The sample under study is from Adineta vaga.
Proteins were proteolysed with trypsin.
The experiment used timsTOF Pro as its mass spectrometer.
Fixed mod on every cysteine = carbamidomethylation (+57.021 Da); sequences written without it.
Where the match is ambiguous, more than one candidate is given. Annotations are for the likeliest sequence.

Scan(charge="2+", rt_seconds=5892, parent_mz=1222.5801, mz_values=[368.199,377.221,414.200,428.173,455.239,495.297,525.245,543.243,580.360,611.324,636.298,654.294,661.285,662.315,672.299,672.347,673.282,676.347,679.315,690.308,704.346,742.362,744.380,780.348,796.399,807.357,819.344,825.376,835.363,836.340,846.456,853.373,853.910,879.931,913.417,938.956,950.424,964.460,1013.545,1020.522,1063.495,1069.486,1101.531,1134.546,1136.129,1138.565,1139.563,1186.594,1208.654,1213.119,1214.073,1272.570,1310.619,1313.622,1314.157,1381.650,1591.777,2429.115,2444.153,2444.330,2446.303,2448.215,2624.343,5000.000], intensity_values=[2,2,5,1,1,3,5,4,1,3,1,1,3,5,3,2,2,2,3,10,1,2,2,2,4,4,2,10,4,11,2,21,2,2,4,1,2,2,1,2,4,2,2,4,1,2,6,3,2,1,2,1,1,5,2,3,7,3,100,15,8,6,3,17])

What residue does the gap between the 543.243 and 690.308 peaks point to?
The match is phenylalanine (F): gap 147.065, residue mass 147.068.

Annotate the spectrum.
y_3 = 377.221; b_4 = 414.200; b_5 = 543.243; y_5 = 611.324; a_6 = 662.315; b_6-18 = 672.299; b_6-17 = 673.282; b_6 = 690.308; y_6 = 742.362; y_15(2+) = 796.399; a_7 = 825.376; b_7-18 = 835.363; b_7-17 = 836.340; b_7 = 853.373; b_8 = 950.424; b_10 = 1134.546; y_10 = 1138.565; prec-17(2+) = 1214.073; y_12 = 1310.619; y_13 = 1381.650; y_15 = 1591.777; prec = 2444.153

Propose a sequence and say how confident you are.
#1 ENGIEFYPLAGDPADLMSFMVK: secure, 98%

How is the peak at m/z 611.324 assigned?
Peak m/z 611.324 -> y_5: the last 5 residues (SFMVK), charge 1+.

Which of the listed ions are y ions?
y3, y5, y6, y10, y12, y13 and y15.

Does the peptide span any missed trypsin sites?
The peptide contains none.